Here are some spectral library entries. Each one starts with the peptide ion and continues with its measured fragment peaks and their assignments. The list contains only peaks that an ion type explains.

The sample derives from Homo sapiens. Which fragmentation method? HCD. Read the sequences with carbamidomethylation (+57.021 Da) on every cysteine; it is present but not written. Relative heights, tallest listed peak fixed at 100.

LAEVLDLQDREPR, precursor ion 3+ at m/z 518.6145
```text
157.134 72 (a2+)
173.092 2 (internal-AE-CO)
175.119 8 (y1+)
185.129 70 (b2+)
201.087 6 (internal-AE)
201.124 14 (internal-EV-CO)
211.108 2 (internal-EV-H2O)
229.118 12 (internal-EV)
254.160 2 (y2-H2O+)
255.145 2 (y2-NH3+)
272.172 100 (y2+)
279.162 4 (y4++)
286.177 2 (a3+)
300.155 5 (internal-AEV)
314.171 24 (b3+)
324.192 2 (internal-EVL-H2O)
342.203 6 (internal-EVL)
385.244 6 (a4+)
400.704 2 (y6++)
401.215 2 (y3+)
413.237 7 (b4+)
457.246 20 (y7++)
514.760 14 (y8++)
540.288 2 (y4-NH3+)
557.316 19 (y4+)
571.302 29 (y9++)
620.837 31 (y10++)
655.316 2 (y5-NH3+)
676.351 11 (y11-H2O++)
685.357 74 (y11++)
720.876 34 (y12++)
783.371 2 (y6-NH3+)
```
Estimated confidence: 99%

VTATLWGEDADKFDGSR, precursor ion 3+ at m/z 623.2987
```text
159.092 36 (imm(W))
173.129 25 (a2+)
175.119 17 (y1+)
183.113 29 (b2-H2O+)
201.123 34 (b2+)
254.150 21 (b3-H2O+)
319.172 33 (y3+)
355.192 6 (b4-H2O+)
434.198 6 (y4+)
561.244 5 (y10-H2O++)
570.250 5 (y10++)
581.265 17 (y5+)
598.763 39 (y11++)
683.296 24 (y12-NH3++)
691.803 100 (y12++)
709.367 24 (y6+)
748.337 30 (y13++)
798.870 15 (y14++)
799.368 16 (y14++ isotope)
824.384 7 (y7+)
825.376 13 (y15-H2O++)
834.386 23 (y15++)
884.908 16 (y16++)
895.438 17 (y8+)
1010.459 19 (y9+)
1139.490 7 (y10+)
1196.514 69 (y11+)
1382.594 20 (y12+)
```
Estimated confidence: 99%

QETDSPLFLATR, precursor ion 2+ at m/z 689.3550
```text
101.071 3 (a1+)
102.055 9 (imm(E))
120.081 11 (imm(F))
158.092 2 (y1-NH3+)
173.092 9 (internal-AT)
175.071 3 (internal-DS-CO)
175.119 14 (y1+)
183.149 13 (internal-PL-CO)
185.092 3 (internal-SP)
189.087 3 (internal-TD-CO)
199.071 2 (internal-TD-H2O)
203.066 16 (internal-DS)
211.144 12 (internal-PL)
217.081 15 (internal-TD)
241.081 9 (b2-NH3+)
258.108 18 (b2+)
276.167 16 (y2+)
286.104 12 (internal-TDS-H2O)
304.113 21 (internal-TDS)
329.191 3 (y3-H2O+)
342.128 12 (b3-NH3+)
347.203 44 (y3+)
358.211 6 (internal-PLF)
409.249 16 (y7++)
442.275 3 (y4-H2O+)
452.765 2 (y8++)
457.157 6 (b4-NH3+)
460.289 39 (y4+)
544.189 25 (b5-NH3+)
607.356 43 (y5+)
720.440 13 (y6+)
754.324 6 (b7-NH3+)
817.493 100 (y7+)
901.400 2 (b8-NH3+)
904.529 18 (y8+)
1019.546 7 (y9+)
```
Estimated confidence: 99%

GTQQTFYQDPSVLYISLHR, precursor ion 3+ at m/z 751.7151
```text
120.080 8 (imm(F))
131.081 4 (a2+)
136.075 44 (imm(Y))
141.065 25 (b2-H2O+)
159.076 6 (b2+)
167.081 7 (internal-PS-H2O)
175.118 27 (y1+)
185.091 8 (internal-PS)
212.102 5 (internal-TQ-H2O)
213.087 5 (internal-DP)
221.127 8 (internal-TF-CO)
230.113 9 (internal-TQ)
244.091 11 (internal-QD)
249.122 7 (internal-TF)
257.123 23 (internal-QQ)
266.148 5 (internal-PSV-H2O)
269.123 26 (b3-H2O+)
284.158 6 (internal-PSV)
287.134 9 (b3+)
292.128 12 (internal-YQ)
312.178 11 (y2+)
341.144 10 (internal-QDP)
397.182 6 (b4-H2O+)
397.241 6 (internal-PSVL)
407.153 33 (internal-YQD)
415.197 9 (b4+)
425.259 8 (y3+)
498.230 8 (b5-H2O+)
512.292 71 (y4+)
592.843 49 (y10++)
625.375 62 (y5+)
645.291 9 (b6-H2O+)
705.374 7 (y12-H2O++)
705.875 10 (y12-NH3++)
714.373 10 (y12++)
788.436 100 (y6+)
795.918 23 (y13++)
796.418 25 (y13++ isotope)
869.437 8 (y14++)
901.519 72 (y7+)
919.968 29 (y15++)
975.496 10 (y16-NH3++)
975.997 19 (y16-NH3++ isotope)
1000.595 9 (y8+)
1001.604 10 (y8+ isotope)
1087.631 22 (y9+)
1184.679 93 (y10+)
1299.705 31 (y11+)
```
Estimated confidence: 99%